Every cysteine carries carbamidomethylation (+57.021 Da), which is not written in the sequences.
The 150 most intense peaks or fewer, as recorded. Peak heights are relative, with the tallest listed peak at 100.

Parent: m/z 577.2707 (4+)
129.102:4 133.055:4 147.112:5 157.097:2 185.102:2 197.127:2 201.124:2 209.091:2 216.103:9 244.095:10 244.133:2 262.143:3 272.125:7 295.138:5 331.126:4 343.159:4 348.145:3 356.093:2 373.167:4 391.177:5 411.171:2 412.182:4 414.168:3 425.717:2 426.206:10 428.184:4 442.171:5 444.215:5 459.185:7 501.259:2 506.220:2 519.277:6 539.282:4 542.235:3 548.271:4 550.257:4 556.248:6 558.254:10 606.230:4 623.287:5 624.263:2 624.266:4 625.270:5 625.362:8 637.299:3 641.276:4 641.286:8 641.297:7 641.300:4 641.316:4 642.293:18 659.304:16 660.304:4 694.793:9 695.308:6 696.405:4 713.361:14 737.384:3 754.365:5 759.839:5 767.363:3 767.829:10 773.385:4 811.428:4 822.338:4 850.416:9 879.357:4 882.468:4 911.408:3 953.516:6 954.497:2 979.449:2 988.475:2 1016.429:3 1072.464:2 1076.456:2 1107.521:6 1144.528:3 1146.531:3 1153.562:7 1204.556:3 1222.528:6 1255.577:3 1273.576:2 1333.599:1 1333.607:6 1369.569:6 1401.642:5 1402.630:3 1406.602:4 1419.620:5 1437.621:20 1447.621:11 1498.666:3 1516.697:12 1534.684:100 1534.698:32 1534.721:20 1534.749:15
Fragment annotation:
y1-H2O+	129.102
y1+	147.112
int(VT)	201.124
int(QD)	244.095
y2+	262.143
b3+	331.126
int(DQV)	343.159
y3-H2O+	373.167
y3+	391.177
y7++	425.717
b4+	459.185
y4-H2O+	501.259
y4+	519.277
b5+	558.254
b6-H2O+	641.286
b6+	659.304
b6+ 13C	660.304
y6+	713.361
b7-H2O+	754.365
y7+	850.416
y8+	979.449
y17++	988.475
y9+	1107.521
y10-H2O+	1204.556
y10+	1222.528
y11-NH3+	1333.599
y12-H2O+	1419.620
y12+	1437.621
y13-H2O+	1516.697
y13+	1534.684
Best candidate: SQDQVTIPSQDQEHGHKEN(+0.98)K
Chance of being right: 98%
PTMs: deamidation on N19
Molecular formula: C94H148N30O38
Precursor mass error: -1.5 ppm
Matched intensity: 44%
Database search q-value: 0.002
Protein match: Semenogelin-2 (SEMG2, P0C7A5)
Position in protein: 445-464
Precursor neutral mass: 2305.054 Da

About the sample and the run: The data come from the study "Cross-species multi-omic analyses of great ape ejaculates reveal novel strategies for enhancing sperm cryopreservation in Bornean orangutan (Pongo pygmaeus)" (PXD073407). Species in the dataset: Pan troglodytes and Pongo pygmaeus. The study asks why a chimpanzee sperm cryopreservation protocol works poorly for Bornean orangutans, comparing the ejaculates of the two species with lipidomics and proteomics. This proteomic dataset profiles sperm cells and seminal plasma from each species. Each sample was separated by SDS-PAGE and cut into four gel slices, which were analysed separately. Conditions of this sample: material: seminal plasma. Cleavage enzyme: trypsin. Instrument of acquisition: Orbitrap Fusion.